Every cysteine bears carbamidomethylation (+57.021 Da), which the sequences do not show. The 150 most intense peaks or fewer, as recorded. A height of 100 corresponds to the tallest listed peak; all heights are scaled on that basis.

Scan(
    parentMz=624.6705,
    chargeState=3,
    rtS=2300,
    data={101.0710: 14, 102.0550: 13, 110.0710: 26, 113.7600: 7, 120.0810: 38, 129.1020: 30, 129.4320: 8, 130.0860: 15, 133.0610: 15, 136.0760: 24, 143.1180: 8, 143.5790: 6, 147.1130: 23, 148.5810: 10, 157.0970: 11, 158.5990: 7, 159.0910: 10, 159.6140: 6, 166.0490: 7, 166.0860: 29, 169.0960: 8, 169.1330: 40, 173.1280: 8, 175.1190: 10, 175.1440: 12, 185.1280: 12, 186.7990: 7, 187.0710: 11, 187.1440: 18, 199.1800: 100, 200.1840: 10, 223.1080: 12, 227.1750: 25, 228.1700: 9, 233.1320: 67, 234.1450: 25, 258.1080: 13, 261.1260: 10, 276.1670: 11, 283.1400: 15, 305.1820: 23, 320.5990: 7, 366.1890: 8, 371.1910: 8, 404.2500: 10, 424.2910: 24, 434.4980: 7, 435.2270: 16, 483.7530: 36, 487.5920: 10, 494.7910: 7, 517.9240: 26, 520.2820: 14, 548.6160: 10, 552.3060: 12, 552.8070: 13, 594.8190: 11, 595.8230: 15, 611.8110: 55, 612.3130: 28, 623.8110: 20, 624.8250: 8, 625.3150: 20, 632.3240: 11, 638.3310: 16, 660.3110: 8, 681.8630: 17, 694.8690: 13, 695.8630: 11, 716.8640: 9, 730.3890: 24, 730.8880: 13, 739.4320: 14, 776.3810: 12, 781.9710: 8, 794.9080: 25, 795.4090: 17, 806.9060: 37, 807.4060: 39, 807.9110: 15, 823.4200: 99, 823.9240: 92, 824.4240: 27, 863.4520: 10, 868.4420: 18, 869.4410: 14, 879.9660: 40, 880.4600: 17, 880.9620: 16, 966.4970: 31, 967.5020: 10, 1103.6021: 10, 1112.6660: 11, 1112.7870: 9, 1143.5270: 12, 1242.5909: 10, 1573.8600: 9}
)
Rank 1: ILGEALGDDRTEVVVASK
Probability correct: 0.90
Elemental formula: C80H138N22O29
Matched intensity: 40%
Backbone bonds with an ion: 12 of 17
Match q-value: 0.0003
Taxon: Mycobacterium tuberculosis
Observed mass: 1870.990 Da
Residues the ladder does not order: G7-D8, R10-V14
Peak annotations: 147.11 is y1 | 234.15 is y2 | 305.18 is y3 | 404.25 is y4 | 494.79 is y9^2+ | 1103.60 is y10 | 552.31 is y10^2+ | 638.33 is y12^2+ | 694.87 is y13^2+ | 730.39 is y14^2+ | 794.91 is y15^2+ | 823.42 is y16^2+ | 879.97 is y17^2+ | 227.18 is b2 | 863.45 is b17^2+ | 129.10 is y1-H2O | 130.09 is y1-NH3 | 199.18 is a2 | 258.11 is int. GEA | 371.19 is int. LGEA | 102.06 is Imm-E | 200.18 is a2 M+1 | 552.81 is y10^2+ M+1 | 730.89 is y14^2+ M+1 | 795.41 is y15^2+ M+1 | 823.92 is y16^2+ M+1 | 824.42 is y16^2+ M+2 | 880.46 is y17^2+ M+1 | 880.96 is y17^2+ M+2

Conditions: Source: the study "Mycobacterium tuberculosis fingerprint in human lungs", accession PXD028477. Organisms in this study: Homo sapiens and Mycobacterium tuberculosis H37Rv. Cleaved with trypsin. Note that the instrument was Q Exactive HF-X.